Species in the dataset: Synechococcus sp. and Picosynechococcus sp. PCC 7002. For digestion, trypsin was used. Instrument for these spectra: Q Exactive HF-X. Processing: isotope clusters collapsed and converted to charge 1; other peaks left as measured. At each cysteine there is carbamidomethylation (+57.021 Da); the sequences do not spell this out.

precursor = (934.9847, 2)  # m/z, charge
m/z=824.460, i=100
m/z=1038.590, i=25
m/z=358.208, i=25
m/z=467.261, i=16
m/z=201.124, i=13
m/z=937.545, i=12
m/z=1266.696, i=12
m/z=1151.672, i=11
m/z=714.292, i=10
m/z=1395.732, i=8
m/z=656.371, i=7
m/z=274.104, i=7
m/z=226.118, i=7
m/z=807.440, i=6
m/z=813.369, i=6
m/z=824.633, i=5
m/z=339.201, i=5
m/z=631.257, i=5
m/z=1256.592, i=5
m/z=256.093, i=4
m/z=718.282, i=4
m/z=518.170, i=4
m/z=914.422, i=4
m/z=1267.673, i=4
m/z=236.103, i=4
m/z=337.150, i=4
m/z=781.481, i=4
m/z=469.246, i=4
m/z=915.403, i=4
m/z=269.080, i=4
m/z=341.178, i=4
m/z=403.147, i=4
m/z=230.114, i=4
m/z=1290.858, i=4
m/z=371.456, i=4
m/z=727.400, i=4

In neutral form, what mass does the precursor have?
Subtract 1.00728 from the m/z and multiply the result by 2: 1867.955 Da.

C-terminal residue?
K, lysine.

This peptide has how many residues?
Length: 18 residues.

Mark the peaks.
358.208 (y3 +PNK) | 656.371 (y6 +GLQ) | 727.400 (y7 +A) | 824.460 (y8 +P) | 937.545 (y9 +I) | 1038.590 (y10 +T) | 1151.672 (y11 +L) | 1266.696 (y12 +D) | 1395.732 (y13 +E) | 201.124 (b2 +TV) | 718.282 (b7) | 341.178 (y3-NH3) | 469.246 (y4-NH3) | 807.440 (y8-NH3) | 813.369 (b8-H2O) | 226.118 (internal QP) | 256.093 (internal DGT-H2O) | 274.104 (internal DGT) | 339.201 (internal LQP) | 403.147 (internal DGTE) | 467.261 (internal PAGLQ)

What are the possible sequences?
TVDGTEDLTIPAGLQPNK (prob. 99%)